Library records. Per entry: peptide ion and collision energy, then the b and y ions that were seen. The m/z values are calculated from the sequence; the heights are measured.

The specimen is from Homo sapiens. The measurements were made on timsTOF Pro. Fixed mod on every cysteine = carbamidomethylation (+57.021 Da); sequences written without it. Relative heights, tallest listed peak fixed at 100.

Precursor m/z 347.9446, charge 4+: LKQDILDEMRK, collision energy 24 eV
242.186 37 b2
339.666 67 y5++
370.245 31 b3
434.254 15 y3
485.272 25 b4
563.297 100 y4
678.324 81 y5
791.408 90 y6
904.492 29 y7

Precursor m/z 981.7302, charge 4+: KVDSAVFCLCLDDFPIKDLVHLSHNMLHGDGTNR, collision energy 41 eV
447.231 86 y4
501.267 36 b5
600.335 37 b6
619.279 61 y6
726.344 67 y13++
747.404 31 b7
794.874 44 y14++
844.408 19 y15++
869.422 63 y8
900.950 69 y16++
907.434 30 b8
1000.463 14 y9
1127.579 89 y20++
1372.682 100 y24++

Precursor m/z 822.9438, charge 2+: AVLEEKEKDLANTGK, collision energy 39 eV
284.197 68 b3
305.182 46 y3
413.239 89 b4
419.225 48 y4
490.262 30 y5
542.282 80 b5
603.346 100 y6
670.377 59 b6
718.373 72 y7
846.468 72 y8
927.515 48 b8
975.511 38 y9
1042.542 13 b9
1103.605 47 y10
1155.626 13 b10
1232.648 61 y11
1361.691 32 y12
1474.775 15 y13

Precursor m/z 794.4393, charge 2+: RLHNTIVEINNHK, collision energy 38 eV
270.192 79 b2
284.172 54 y2
398.215 80 y3
407.251 24 b3
512.258 68 y4
521.294 11 b4
622.342 47 b5
625.342 100 y5
735.426 62 b6
754.384 29 y6
834.494 26 b7
853.453 12 y7
963.537 32 b8
1076.621 23 b9
1181.627 14 y10
1190.664 11 b10
1304.707 30 b11
1318.686 51 y11

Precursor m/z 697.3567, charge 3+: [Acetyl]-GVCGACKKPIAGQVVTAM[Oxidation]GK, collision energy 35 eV
453.739 44 y9++
489.258 100 y10++
500.739 38 b9++
545.800 34 y11++
557.281 39 b10++
592.799 41 b11++
685.339 22 b13++
722.421 45 y14++
870.450 37 b17++
906.471 50 y9
977.508 73 y10
1000.470 24 b9
1090.593 31 y11
1113.554 30 b10
1184.591 8 b11

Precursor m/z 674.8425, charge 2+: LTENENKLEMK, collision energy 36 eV
278.153 39 y2
520.280 15 y4
587.267 81 b5
648.375 84 y5
762.418 58 y6
891.460 42 y7
942.489 55 b8
1005.503 100 y8
1071.532 88 b9
1134.546 36 y9
1202.572 32 b10

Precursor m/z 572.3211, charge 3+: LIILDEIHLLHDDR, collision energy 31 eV
227.175 26 b2
290.146 32 y2
340.259 37 b3
384.704 17 y6++
405.173 27 y3
453.233 28 y7++
509.775 37 y8++
542.232 84 y4
574.296 34 y9++
631.810 94 y10++
655.316 100 y5
688.352 40 y11++
744.894 15 y12++
768.400 28 y6
905.459 17 y7
947.556 16 b8
1018.543 24 y8
1147.585 15 y9

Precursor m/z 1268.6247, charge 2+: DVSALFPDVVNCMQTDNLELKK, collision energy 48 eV
373.172 72 b4
388.292 40 y3
486.256 33 b5
517.334 81 y4
630.419 100 y5
633.324 54 b6
744.461 63 y6
845.404 16 b8
859.488 76 y7
944.472 16 b9
960.536 36 y8
1043.541 69 b10

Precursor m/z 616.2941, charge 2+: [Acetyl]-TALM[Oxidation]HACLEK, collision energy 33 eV
215.103 14 b2
276.155 28 y2
328.187 100 b3
757.366 45 y6
843.349 4 b7
904.402 38 y7
956.433 18 b8
1017.486 22 y8

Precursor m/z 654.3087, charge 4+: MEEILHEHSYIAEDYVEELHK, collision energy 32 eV
261.090 18 b2
284.172 22 y2
390.133 56 b3
397.256 25 y3
459.240 32 y7++
503.217 51 b4
510.234 36 b8++
526.298 40 y4
553.750 57 b9++
581.275 57 y9++
616.301 33 b5
635.282 100 b10++
655.341 60 y5
673.335 37 y11++
691.824 93 b11++
727.343 50 b12++
753.360 25 b6
754.409 71 y6
791.864 40 b13++
849.377 76 b14++
917.473 88 y7
930.909 72 b15++
931.434 58 y15++
999.963 35 y16++
1019.461 21 b8
1032.500 37 y8
1161.542 8 y9
1345.663 19 y11

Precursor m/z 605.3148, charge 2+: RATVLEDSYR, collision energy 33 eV
329.193 19 b3
425.214 100 y3
428.262 35 b4
540.241 55 y4
541.346 34 b5
669.284 34 y5
670.388 22 b6
782.368 30 y6
785.415 84 b7
872.447 8 b8
881.436 37 y7
982.484 32 y8
1035.510 25 b9

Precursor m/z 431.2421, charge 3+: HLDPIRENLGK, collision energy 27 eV
204.134 20 y2
251.150 44 b2
317.218 34 y3
366.177 100 b3
431.233 37 b7++
431.261 48 y4
463.230 22 b4
463.775 63 y8++
488.254 38 b8++
521.288 22 y9++
544.796 53 b9++
573.307 26 b10++
576.314 31 b5
577.830 57 y10++
926.542 39 y8
975.501 45 b8
1041.569 10 y9

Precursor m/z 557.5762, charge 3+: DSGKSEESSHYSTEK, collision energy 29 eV
377.203 31 y3
382.682 41 y6++
388.183 52 b4
426.198 26 y7++
464.235 55 y4
469.714 20 y8++
522.715 32 b10++
534.236 15 y9++
598.757 32 y10++
604.247 36 b11++
604.257 16 b6
627.298 100 y5
642.273 15 y11++
706.320 43 y12++
733.300 15 b7
734.831 32 y13++
762.808 33 b14++
764.357 41 y6
820.332 34 b8
851.389 22 y7
907.364 42 b9
938.421 20 y8
1044.423 27 b10